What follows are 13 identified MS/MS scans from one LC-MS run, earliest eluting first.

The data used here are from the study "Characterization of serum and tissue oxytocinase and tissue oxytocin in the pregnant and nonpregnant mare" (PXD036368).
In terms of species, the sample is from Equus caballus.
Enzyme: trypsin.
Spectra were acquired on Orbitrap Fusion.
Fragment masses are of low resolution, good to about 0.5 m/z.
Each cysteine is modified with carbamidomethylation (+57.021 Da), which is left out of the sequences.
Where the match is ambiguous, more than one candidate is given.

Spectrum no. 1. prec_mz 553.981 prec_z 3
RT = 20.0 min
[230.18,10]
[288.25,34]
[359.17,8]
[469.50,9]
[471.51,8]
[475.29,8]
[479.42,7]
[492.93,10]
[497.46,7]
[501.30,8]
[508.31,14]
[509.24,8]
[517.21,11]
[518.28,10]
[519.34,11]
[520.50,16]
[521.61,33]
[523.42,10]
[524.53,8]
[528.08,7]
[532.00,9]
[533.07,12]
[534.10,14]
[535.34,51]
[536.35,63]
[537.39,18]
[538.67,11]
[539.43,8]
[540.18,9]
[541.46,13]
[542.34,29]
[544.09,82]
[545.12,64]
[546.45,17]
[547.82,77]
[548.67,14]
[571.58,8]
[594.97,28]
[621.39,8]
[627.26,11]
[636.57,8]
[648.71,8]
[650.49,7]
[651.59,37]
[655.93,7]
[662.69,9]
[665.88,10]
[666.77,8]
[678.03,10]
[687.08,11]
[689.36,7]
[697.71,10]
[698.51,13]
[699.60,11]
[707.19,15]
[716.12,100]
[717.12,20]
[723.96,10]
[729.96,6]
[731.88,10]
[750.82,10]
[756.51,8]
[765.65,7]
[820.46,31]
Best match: TKEIGTAEATLKELR (90%)
Monoisotopic mass: 1658.9203 Da | Share of listed intensity explained: 23% | Order not shown by the fragments: G5-E13, L14-R15
Ions assigned:
| m/z | ion |
|---|---|
| 716.12 | y13²⁺ |
| 651.59 | y12²⁺ |
| 288.25 | y2 |
| 594.97 | y11²⁺ |
| 520.50 | y14³⁺ |
| 687.08 | b13²⁺ |
| 230.18 | b2 |
| 492.93 | b10-H2O²⁺ |
| 678.03 | b13-H2O²⁺ |
| 359.17 | b3 |

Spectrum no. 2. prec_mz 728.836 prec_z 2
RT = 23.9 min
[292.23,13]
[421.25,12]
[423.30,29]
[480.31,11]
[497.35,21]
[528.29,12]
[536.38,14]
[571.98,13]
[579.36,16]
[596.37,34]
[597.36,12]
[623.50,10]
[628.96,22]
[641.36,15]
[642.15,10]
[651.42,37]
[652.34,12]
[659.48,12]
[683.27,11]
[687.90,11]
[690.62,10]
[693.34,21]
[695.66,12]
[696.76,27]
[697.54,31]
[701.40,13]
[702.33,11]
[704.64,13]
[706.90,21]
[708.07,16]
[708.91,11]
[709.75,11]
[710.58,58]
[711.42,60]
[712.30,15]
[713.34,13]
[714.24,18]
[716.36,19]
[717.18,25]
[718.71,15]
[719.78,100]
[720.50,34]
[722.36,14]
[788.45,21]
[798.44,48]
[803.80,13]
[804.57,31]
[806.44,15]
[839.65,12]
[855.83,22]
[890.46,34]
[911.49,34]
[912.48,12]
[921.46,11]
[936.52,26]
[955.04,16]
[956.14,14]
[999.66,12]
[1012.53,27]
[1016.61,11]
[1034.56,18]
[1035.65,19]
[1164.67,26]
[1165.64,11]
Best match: LSDETLM[Oxidation]DIM[Oxidation]TR (99%)
Monoisotopic mass: 1455.6585 Da | Share of listed intensity explained: 34% | Species: Equus caballus | Order not shown by the fragments: L1-S2, D3-E4, M10-R12
Ions assigned:
| m/z | ion |
|---|---|
| 719.78 | precursor-H2O²⁺ |
| 798.44 | y6 |
| 651.42 | y5 |
| 911.49 | y7 |
| 423.30 | y3 |
| 1012.53 | y8 |
| 628.96 | y10²⁺ |
| 788.45 | b7-H2O |
| 1034.56 | b9 |
| 806.44 | b7 |
| 641.36 | b6-H2O |
| 536.38 | y4 |
| 652.34 | y5+i |
| 528.29 | b5-H2O |
| 912.48 | y7+i |
| 659.48 | b6 |
| 921.46 | b8 |
| 1016.61 | b9-H2O |

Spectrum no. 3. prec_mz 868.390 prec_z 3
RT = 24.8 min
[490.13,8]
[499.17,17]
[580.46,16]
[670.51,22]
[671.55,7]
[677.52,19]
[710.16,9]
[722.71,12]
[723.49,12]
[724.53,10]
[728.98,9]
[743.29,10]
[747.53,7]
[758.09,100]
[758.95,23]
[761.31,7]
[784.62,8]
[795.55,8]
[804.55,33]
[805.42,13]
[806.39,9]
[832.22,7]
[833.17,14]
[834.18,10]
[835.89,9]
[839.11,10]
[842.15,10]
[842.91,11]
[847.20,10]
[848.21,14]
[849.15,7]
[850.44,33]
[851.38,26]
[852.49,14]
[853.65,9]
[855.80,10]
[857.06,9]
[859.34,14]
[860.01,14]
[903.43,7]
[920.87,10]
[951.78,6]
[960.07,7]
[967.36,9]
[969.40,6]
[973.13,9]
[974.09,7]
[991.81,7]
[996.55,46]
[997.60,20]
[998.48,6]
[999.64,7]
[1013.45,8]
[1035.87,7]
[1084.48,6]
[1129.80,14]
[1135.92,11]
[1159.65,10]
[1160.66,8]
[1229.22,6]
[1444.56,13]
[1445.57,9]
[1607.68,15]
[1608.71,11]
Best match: VFCNM[Oxidation]ETGETCVYPTQPQVAQK (90%)
Monoisotopic mass: 2602.1502 Da | Share of listed intensity explained: 33% | Species: Equus caballus | Order not shown by the fragments: V1-E9, C11-V12, P14-T15, P17-V19, A20-Q21
Ions assigned:
| m/z | ion |
|---|---|
| 996.55 | y9 |
| 804.55 | b13²⁺ |
| 670.51 | y6 |
| 997.60 | y9+i |
| 580.46 | y10²⁺ |
| 1607.68 | b13 |
| 1129.80 | b19²⁺ |
| 1444.56 | b12 |
| 722.71 | b12²⁺ |
| 1608.71 | b13+i |
| 1159.65 | y10 |
| 1445.57 | b12+i |
| 710.16 | y12²⁺ |
| 967.36 | b16²⁺ |
| 795.55 | b13-H2O²⁺ |
| 1160.66 | y10+i |
| 903.43 | b15²⁺ |
| 671.55 | y6+i |
| 1229.22 | b21²⁺ |
| 1084.48 | b9 |

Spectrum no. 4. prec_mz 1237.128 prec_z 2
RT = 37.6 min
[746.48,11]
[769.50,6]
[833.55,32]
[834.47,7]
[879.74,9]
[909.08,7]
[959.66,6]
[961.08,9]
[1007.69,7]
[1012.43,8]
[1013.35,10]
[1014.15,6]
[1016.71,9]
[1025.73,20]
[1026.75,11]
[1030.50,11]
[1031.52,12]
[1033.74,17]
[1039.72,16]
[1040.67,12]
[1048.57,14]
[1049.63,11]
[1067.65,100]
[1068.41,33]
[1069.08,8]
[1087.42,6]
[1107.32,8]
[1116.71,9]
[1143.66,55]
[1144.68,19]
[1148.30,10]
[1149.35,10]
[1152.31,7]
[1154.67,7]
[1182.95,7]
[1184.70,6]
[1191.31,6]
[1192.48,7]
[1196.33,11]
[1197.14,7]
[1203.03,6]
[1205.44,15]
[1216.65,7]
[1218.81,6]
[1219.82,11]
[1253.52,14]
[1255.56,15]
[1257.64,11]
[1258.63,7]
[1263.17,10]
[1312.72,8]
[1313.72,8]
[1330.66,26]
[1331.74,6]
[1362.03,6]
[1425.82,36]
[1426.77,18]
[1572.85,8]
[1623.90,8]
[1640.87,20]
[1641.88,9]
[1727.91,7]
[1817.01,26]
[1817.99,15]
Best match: AVASLNTPFM[Oxidation]PANPNVSPM[Oxidation]EIIK (99%)
Monoisotopic mass: 2472.2393 Da | Share of listed intensity explained: 49% | Species: Equus caballus | Order not shown by the fragments: A1-V2, S4-L5, P8-F9, P11-A12, P14-V16, P18-K23
Ions assigned:
| m/z | ion |
|---|---|
| 1143.66 | y10 |
| 1425.82 | y13 |
| 833.55 | y7 |
| 1330.66 | b13 |
| 1817.01 | y16 |
| 1640.87 | b16 |
| 1144.68 | y10+i |
| 1426.77 | y13+i |
| 1817.99 | y16+i |
| 1048.57 | b10 |
| 1031.52 | b10-NH3 |
| 1049.63 | b10+i |
| 1257.64 | y11 |
| 1030.50 | b10-H2O |
| 746.48 | y6 |
| 1016.71 | y18²⁺ |
| 1116.71 | y20²⁺ |
| 1641.88 | b16+i |
| 1312.72 | b13-H2O |
| 1623.90 | b16-NH3 |
| 1572.85 | y14 |
| 1727.91 | b17 |
| 1258.63 | y11+i |
| 1216.65 | b12 |
| 834.47 | y7+i |
| 909.08 | y16²⁺ |
| 1007.69 | y18-H2O²⁺ |
| 1152.31 | y21²⁺ |
| 1331.74 | b13+i |
| 959.66 | y17²⁺ |

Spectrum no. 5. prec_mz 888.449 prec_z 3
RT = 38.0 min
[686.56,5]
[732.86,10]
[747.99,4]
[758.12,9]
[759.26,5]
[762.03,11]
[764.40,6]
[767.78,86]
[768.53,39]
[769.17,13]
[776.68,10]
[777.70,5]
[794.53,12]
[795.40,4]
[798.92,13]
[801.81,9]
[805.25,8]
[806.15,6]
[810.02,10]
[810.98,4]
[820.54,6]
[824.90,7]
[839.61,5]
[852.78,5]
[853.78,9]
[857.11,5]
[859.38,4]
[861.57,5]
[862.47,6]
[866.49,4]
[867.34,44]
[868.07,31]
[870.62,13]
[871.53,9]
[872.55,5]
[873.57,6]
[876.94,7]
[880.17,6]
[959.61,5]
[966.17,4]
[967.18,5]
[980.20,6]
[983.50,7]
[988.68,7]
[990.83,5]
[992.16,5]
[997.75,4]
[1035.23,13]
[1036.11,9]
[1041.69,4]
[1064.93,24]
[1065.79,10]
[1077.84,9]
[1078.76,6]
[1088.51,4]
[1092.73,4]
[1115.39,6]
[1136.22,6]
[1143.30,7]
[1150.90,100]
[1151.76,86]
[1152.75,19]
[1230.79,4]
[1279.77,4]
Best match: SRLEAEFM[Oxidation]YQIKYEELQTLAGK (90%)
Monoisotopic mass: 2662.3313 Da | Share of listed intensity explained: 1% | Species: Equus caballus | Order not shown by the fragments: S1-Y13, E14-K22
Ions assigned:
| m/z | ion |
|---|---|
| 988.68 | y9 |

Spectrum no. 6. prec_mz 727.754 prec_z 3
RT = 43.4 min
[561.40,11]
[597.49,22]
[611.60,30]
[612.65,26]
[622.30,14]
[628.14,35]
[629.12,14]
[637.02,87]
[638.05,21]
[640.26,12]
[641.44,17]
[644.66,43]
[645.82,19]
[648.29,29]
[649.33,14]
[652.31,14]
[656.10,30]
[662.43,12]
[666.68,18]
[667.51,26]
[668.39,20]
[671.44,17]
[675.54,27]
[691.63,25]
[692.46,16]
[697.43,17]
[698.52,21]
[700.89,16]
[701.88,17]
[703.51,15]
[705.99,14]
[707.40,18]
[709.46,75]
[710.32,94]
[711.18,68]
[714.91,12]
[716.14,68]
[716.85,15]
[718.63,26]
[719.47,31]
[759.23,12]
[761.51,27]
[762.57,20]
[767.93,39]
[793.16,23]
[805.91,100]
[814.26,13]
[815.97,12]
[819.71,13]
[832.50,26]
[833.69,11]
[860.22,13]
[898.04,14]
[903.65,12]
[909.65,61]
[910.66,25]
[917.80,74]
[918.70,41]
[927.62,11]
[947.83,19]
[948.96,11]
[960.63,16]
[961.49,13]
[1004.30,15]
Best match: RLTLLGGPTPNTGAALNFVLR (99%)
Monoisotopic mass: 2180.2430 Da | Share of listed intensity explained: 28% | Species: Equus caballus | Order not shown by the fragments: R1-L5, G6-T9, P10-T12, N17-F18, V19-R21
Ions assigned:
| m/z | ion |
|---|---|
| 637.02 | y12²⁺ |
| 909.65 | b9 |
| 767.93 | b16²⁺ |
| 611.60 | b12²⁺ |
| 648.29 | y5 |
| 761.51 | y6 |
| 675.54 | b14²⁺ |
| 832.50 | y7 |
| 910.66 | b9+i |
| 793.16 | y16²⁺ |
| 597.49 | b5 |
| 960.63 | y9 |
| 1004.30 | b20²⁺ or y20-H2O²⁺ |
| 898.04 | b18²⁺ |
| 649.33 | y5+i |
| 903.65 | y8 |
| 833.69 | y7+i |

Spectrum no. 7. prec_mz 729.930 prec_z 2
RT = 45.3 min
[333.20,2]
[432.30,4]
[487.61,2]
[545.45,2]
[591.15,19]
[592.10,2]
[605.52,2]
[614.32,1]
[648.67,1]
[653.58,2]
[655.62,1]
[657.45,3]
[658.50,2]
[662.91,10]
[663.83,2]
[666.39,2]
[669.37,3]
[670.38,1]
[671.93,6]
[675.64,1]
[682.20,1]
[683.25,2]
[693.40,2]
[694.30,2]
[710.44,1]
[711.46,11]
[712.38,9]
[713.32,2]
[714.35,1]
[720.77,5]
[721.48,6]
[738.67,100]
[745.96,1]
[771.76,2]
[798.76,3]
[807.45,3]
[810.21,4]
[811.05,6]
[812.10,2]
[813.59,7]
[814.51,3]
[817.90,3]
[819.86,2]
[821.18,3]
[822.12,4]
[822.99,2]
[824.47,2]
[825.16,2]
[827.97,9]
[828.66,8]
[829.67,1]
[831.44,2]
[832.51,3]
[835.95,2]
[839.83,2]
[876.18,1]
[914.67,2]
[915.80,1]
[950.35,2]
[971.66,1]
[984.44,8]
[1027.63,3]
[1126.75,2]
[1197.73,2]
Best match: VTASESLLLLVASR (90%)
Monoisotopic mass: 1457.8453 Da | Share of listed intensity explained: 3% | Species: Equus caballus | Order not shown by the fragments: V1-L9, V11-R14
Ions assigned:
| m/z | ion |
|---|---|
| 432.30 | y4 |
| 1027.63 | b10 |
| 545.45 | y5 |

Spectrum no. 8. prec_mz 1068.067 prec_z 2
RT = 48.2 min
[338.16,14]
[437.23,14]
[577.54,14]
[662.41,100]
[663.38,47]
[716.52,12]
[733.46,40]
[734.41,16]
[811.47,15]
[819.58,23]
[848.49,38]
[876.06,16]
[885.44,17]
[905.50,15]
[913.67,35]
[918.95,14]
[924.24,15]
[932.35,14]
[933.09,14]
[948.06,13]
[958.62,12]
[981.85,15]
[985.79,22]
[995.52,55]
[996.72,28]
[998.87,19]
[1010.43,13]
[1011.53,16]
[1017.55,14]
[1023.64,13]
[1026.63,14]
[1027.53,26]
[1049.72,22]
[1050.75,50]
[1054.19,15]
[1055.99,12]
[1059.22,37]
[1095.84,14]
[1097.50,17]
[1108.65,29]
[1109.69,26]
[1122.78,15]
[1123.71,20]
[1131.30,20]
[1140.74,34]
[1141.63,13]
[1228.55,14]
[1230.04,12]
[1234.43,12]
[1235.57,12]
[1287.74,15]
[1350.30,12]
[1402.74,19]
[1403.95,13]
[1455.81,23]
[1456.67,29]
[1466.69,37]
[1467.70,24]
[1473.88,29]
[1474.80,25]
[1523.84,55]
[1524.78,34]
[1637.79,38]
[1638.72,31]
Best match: ATVLINGPNFIFDAPQVYR (99%)
Monoisotopic mass: 2134.1211 Da | Share of listed intensity explained: 61% | Species: Equus caballus | Order not shown by the fragments: A1-L4, P8-F10, P15-Q16, Y18-R19
Ions assigned:
| m/z | ion |
|---|---|
| 662.41 | y5 |
| 1523.84 | y13 |
| 995.52 | y8 |
| 663.38 | y5+i |
| 733.46 | y6 |
| 1637.79 | y14 |
| 848.49 | y7 |
| 1466.69 | y12 |
| 1059.22 | precursor-H2O²⁺ |
| 1140.74 | b11 |
| 1524.78 | y13+i |
| 1638.72 | y14+i |
| 1473.88 | b14 |
| 1108.65 | y9 |
| 996.72 | y8+i |
| 1027.53 | b10 |
| 1474.80 | b14+i |
| 1467.70 | y12+i |
| 819.58 | y14²⁺ |
| 1455.81 | b14-H2O |
| 1123.71 | b11-NH3 |
| 1402.74 | b13 |
| 734.41 | y6+i |
| 876.06 | y15²⁺ |
| 1122.78 | b11-H2O |
| 1287.74 | b12 |
| 437.23 | y3 |
| 338.16 | y2 |
| 1141.63 | b11+i |
| 716.52 | y6-NH3 |

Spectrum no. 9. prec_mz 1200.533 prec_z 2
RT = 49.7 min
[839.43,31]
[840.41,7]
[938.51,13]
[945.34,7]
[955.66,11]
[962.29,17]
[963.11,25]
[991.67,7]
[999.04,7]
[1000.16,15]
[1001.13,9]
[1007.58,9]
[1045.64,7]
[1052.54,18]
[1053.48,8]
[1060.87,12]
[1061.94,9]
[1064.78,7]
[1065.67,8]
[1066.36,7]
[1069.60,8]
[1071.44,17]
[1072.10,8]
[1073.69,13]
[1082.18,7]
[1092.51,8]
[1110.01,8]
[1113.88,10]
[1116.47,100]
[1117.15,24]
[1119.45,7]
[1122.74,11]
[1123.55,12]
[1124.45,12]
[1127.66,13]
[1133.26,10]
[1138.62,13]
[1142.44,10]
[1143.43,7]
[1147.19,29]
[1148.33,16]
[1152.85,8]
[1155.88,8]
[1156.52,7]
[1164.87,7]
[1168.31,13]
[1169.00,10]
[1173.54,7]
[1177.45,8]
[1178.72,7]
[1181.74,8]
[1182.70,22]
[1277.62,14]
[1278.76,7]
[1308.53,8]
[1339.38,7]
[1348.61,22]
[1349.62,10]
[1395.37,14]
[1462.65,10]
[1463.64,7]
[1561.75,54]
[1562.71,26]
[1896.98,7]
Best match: IYINYYDM[Oxidation]NAANVGWNGSTFA (90%)
Monoisotopic mass: 2399.0528 Da | Share of listed intensity explained: 31% | Species: Equus caballus | Order not shown by the fragments: I1-N4, Y5-M8, N9-A10, G14-A21
Ions assigned:
| m/z | ion |
|---|---|
| 1561.75 | b13 |
| 839.43 | y8 |
| 1562.71 | b13+i |
| 1348.61 | b11 |
| 1052.54 | y10 |
| 1277.62 | b10 |
| 938.51 | y9 |
| 1123.55 | y11 |
| 1462.65 | b12 |
| 1349.62 | b11+i |
| 1092.51 | b8 |
| 1053.48 | y10+i |
| 1308.53 | y13 |
| 1278.76 | b10+i |
| 1463.64 | b12+i |
| 1896.98 | y17 |
| 1178.72 | a9 |
| 840.41 | y8+i |

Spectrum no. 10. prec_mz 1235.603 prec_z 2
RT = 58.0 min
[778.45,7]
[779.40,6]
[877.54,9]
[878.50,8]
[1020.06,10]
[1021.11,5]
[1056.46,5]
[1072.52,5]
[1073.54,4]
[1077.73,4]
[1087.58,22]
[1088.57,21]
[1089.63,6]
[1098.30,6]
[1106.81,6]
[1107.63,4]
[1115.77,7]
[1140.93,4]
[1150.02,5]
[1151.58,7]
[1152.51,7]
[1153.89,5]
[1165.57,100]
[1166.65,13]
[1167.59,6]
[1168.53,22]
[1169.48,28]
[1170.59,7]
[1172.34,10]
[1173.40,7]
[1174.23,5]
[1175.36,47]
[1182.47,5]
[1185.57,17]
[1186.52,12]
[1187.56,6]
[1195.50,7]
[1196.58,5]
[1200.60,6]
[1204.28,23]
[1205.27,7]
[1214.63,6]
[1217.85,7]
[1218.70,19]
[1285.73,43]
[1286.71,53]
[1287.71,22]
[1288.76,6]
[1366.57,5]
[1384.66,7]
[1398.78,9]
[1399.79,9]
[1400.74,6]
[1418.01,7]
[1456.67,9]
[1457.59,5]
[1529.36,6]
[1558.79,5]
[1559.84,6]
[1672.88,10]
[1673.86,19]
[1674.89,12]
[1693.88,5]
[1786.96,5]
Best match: FENM[Oxidation]FINCLPTPIVNWLM[Oxidation]AK (90%)
Monoisotopic mass: 2469.1895 Da | Share of listed intensity explained: 23% | Species: Equus caballus | Order not shown by the fragments: F1-I6, P10-T11, P12-I13, N15-K20
Ions assigned:
| m/z | ion |
|---|---|
| 1285.73 | y11 |
| 1168.53 | b9-NH3 |
| 1087.58 | y9 |
| 1185.57 | b9 |
| 1186.52 | b9+i |
| 1672.88 | y14 |
| 877.54 | y7 |
| 1398.78 | y12 |
| 1399.79 | y12+i |
| 778.45 | y6 |
| 1072.52 | b8 |
| 1366.57 | b11-NH3 |
| 1558.79 | y13 |
| 1073.54 | b8+i |

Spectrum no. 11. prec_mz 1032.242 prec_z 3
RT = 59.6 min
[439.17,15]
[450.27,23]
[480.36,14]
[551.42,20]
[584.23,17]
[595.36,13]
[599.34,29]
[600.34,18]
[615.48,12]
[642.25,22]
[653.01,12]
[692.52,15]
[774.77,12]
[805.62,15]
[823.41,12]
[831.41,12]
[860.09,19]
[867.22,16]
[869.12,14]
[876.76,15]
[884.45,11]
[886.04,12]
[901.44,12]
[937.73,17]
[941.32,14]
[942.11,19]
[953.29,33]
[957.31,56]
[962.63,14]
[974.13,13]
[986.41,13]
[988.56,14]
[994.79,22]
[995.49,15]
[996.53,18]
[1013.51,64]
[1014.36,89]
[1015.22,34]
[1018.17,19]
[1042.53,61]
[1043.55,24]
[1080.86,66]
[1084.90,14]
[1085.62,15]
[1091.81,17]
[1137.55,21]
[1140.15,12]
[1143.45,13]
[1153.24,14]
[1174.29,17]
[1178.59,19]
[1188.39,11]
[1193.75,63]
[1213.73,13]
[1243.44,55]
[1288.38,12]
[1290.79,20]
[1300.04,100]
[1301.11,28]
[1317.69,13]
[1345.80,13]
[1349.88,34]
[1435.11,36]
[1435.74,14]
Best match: LLGNVLVIILASHFGKEFTPDVQAAWQK (90%)
Monoisotopic mass: 3093.7015 Da | Share of listed intensity explained: 41% | Species: Equus caballus | Order not shown by the fragments: G3-V5, L10-A11, S12-H13, F14-E17, P20-A25, W26-K28
Ions assigned:
| m/z | ion |
|---|---|
| 1300.04 | y23²⁺ |
| 1080.86 | y19²⁺ |
| 1193.75 | y21²⁺ |
| 1042.53 | y9 |
| 957.31 | y26³⁺ |
| 1243.44 | y22²⁺ |
| 1435.11 | y26²⁺ |
| 1043.55 | y9+i |
| 994.79 | y27³⁺ |
| 1137.55 | y20²⁺ |
| 1290.79 | y11 |
| 1018.17 | b19-H2O²⁺ |
| 876.76 | y15²⁺ |
| 692.52 | b7-NH3 |
| 988.56 | y17²⁺ |
| 480.36 | b5-NH3 |
| 1317.69 | b25²⁺ |
| 1143.45 | y10 |

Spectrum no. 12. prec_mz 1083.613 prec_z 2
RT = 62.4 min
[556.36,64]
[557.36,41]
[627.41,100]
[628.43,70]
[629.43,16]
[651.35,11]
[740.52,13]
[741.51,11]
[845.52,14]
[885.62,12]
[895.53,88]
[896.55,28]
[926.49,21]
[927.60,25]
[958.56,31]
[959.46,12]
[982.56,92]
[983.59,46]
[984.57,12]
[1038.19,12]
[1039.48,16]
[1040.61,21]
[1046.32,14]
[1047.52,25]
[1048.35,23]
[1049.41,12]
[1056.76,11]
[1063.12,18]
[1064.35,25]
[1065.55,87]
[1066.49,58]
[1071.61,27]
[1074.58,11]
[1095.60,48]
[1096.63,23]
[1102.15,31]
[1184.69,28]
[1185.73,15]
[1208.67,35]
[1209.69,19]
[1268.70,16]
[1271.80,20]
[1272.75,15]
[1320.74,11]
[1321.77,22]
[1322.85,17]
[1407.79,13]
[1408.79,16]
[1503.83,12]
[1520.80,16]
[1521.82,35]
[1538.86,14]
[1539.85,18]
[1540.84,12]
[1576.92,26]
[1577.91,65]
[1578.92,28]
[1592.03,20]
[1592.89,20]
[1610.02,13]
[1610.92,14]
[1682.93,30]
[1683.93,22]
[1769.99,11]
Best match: LGLISPTYLILSPEAFLYR (90%)
Monoisotopic mass: 2165.2136 Da | Share of listed intensity explained: 39% | Species: Equus caballus | Order not shown by the fragments: L1-I4, P6-Y8, P13-R19
Ions assigned:
| m/z | ion |
|---|---|
| 982.56 | y8 |
| 895.53 | y7 |
| 1095.60 | y9 |
| 983.59 | y8+i |
| 1208.67 | y10 |
| 958.56 | b9 |
| 1682.93 | y14 |
| 1184.69 | b11 |
| 896.55 | y7+i |
| 1071.61 | b10 |
| 1096.63 | y9+i |
| 1321.77 | y11 |
| 1683.93 | y14+i |
| 1271.80 | b12 |
| 1209.69 | y10+i |
| 1322.85 | y11+i |
| 1185.73 | b11+i |
| 1272.75 | b12+i |
| 845.52 | b8 |
| 959.46 | b9+i |
| 885.62 | y15²⁺ |
| 651.35 | y5-H2O |
| 1074.58 | precursor-H2O²⁺ |
| 1769.99 | y15 |

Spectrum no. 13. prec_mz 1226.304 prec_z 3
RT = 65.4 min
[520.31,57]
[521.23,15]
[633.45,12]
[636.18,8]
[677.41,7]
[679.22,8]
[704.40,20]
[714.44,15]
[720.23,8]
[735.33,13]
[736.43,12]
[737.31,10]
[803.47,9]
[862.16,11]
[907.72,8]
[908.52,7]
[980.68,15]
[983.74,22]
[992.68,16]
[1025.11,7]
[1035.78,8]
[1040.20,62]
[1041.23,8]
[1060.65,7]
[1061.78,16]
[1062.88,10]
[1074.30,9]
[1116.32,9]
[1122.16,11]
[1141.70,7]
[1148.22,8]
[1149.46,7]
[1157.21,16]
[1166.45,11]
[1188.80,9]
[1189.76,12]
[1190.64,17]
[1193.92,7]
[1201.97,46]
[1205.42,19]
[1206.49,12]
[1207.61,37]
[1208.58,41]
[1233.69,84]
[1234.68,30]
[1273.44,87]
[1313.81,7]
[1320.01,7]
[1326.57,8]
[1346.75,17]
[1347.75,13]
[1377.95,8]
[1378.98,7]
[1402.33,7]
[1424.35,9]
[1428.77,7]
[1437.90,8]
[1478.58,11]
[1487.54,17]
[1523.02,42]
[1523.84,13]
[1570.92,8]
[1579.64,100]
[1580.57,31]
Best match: EGAVPIGIGIGNADITEM[Oxidation]QTISFIPDFAVAIPTFR (90%)
Monoisotopic mass: 3675.8858 Da | Share of listed intensity explained: 51% | Species: Equus caballus | Order not shown by the fragments: E1-I10, G11-D14, I15-E17, M18-T20, I21-F23, P25-F27, P32-R35
Ions assigned:
| m/z | ion |
|---|---|
| 1579.64 | b31²⁺ |
| 1233.69 | y11 |
| 1040.20 | b21-H2O²⁺ |
| 520.31 | y4 |
| 1523.02 | b30²⁺ |
| 1207.61 | y21²⁺ |
| 1234.68 | y11+i |
| 704.40 | y6 |
| 1346.75 | y12 |
| 1487.54 | b29²⁺ |
| 1157.21 | b23-H2O²⁺ |
| 992.68 | b20²⁺ |
| 521.23 | y4+i |
| 1347.75 | y12+i |
| 633.45 | y5 |
| 1166.45 | b23²⁺ |
| 803.47 | y7 |
| 1035.78 | y18²⁺ |
| 1437.90 | b28²⁺ |
| 907.72 | b10 |
| 1141.70 | y20-H2O²⁺ |
| 1060.65 | b12-H2O |
| 1402.33 | b27²⁺ |
| 1428.77 | b28-H2O²⁺ |